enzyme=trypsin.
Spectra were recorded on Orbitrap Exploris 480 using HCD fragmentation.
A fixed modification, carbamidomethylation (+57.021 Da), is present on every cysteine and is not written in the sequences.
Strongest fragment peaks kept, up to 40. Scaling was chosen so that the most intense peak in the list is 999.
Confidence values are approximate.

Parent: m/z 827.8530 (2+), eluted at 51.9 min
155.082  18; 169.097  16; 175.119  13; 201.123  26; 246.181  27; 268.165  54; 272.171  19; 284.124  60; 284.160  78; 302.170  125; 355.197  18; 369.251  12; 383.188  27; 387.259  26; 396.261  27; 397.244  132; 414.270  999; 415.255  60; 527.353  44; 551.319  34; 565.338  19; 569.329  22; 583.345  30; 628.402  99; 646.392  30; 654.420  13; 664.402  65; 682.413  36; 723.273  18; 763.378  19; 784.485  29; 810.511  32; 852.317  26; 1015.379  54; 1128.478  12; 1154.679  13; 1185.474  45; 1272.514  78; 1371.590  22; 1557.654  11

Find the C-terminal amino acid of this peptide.
R, that is, arginine.

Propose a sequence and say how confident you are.
PGEVSGLYECGESDR
Conf.: 99%
Alternatives: -

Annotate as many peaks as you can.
[(175.119, "y1"), (723.273, "y6"), (852.317, "y7"), (1015.379, "y8"), (1128.478, "y9"), (1185.474, "y10"), (1272.514, "y11"), (1371.590, "y12"), (1557.654, "y14"), (155.082, "b2"), (284.124, "b3"), (383.188, "b4"), (355.197, "a4")]

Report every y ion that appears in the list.
y1, y6, y7, y8, y9, y10, y11, y12 and y14.

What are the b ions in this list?
b2, b3 and b4.